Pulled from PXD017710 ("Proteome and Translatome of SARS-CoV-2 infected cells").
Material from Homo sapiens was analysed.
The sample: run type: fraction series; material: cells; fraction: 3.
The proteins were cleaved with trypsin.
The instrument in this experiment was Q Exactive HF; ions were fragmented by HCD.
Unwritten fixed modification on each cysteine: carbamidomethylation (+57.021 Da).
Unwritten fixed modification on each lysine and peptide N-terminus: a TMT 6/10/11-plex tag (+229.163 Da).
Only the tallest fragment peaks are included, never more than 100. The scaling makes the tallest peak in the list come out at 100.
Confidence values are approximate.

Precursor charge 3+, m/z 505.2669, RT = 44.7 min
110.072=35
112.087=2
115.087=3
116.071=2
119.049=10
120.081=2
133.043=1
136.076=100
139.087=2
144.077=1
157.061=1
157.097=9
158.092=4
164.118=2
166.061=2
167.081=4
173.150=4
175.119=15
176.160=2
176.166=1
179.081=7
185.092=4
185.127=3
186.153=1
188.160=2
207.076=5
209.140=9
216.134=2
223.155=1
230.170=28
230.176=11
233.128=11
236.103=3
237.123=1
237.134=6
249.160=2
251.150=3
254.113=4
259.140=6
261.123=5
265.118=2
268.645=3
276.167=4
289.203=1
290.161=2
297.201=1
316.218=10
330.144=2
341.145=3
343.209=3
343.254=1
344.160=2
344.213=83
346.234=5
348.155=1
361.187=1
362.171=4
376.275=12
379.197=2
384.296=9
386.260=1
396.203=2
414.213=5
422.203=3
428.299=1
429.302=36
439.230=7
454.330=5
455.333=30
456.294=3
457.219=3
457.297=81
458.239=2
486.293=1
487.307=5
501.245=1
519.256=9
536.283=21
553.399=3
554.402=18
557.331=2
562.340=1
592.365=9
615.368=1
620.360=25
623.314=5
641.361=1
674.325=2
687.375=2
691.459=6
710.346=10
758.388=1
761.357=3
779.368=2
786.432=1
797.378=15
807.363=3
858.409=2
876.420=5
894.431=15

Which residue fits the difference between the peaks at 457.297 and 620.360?
The two peaks differ by 163.063; this matches tyrosine (Y), residue mass 163.063.

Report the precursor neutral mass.
Taking the proton mass 1.00728 off the m/z and then multiplying by 3 gives 1512.779 Da.

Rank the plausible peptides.
NLYPSSSPYTR
Est. probability: 99%
Close rivals: none close

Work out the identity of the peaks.
136.076 = imm Y; 344.213 = b1; 457.297 = b2; 429.302 = a2; 230.170 = intact tag; 620.360 = b3; 536.283 = y4; 175.119 = y1; 894.431 = y8; 797.378 = y7; 233.128 = internal YP-CO; 710.346 = y6; 316.218 = a1; 592.365 = a3; 157.097 = internal PS-CO; 519.256 = y4-NH3; 439.230 = y3; 259.140 = y2-NH3; 876.420 = y8-H2O; 623.314 = y5; 261.123 = internal YP; 362.171 = internal PYT; 185.092 = internal PS; 167.081 = internal PS-H2O; 158.092 = y1-NH3; 276.167 = y2; 268.645 = y4++; 422.203 = y3-NH3; 265.118 = internal YT; 779.368 = y7-H2O; 112.087 = imm R-NH3; 330.144 = internal YPS-H2O; 344.160 = internal PYT-H2O; 786.432 = b5-H2O; 348.155 = internal YPS; 237.123 = internal YT-CO